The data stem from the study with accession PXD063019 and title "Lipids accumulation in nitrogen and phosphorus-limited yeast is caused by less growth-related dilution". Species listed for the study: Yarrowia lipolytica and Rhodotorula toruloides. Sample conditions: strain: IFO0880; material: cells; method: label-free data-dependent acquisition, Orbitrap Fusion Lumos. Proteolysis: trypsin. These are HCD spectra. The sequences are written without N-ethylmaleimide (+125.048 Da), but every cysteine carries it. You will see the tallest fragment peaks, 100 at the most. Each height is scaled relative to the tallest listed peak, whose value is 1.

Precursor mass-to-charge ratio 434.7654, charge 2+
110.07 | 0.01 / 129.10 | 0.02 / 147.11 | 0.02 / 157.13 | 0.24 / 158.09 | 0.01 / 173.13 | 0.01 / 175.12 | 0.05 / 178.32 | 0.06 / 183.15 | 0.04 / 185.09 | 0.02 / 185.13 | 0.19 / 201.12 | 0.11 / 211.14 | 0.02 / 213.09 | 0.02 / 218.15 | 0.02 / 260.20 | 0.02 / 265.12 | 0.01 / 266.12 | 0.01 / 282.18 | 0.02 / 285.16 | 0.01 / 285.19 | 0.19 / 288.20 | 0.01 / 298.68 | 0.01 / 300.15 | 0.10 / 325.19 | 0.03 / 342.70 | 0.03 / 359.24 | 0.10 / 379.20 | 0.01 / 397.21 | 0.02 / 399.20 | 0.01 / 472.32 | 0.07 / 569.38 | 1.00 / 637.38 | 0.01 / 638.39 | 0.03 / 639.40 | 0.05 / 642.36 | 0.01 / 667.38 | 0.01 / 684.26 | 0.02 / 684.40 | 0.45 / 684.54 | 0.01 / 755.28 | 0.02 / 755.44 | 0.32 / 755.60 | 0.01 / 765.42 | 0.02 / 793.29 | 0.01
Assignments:
- 175.12: y1+ +R
- 359.24: y3+ +LA
- 472.32: y4+ +I
- 569.38: y5+ +P
- 285.19: y5++
- 755.44: y7+ +GE
- 300.15: b3+ +LGE
- 397.21: b4+ +P
- 158.09: y1-NH3+
- 379.20: b4-H2O+
- 157.13: int LA-CO
- 183.15: int PI-CO
- 185.13: int LA
- 211.14: int PI
Possible identities:
* LGEPILAR - 0.95
Molecular formula: C39H69N11O11; Error: -1.8 ppm; Matched intensity: 68%; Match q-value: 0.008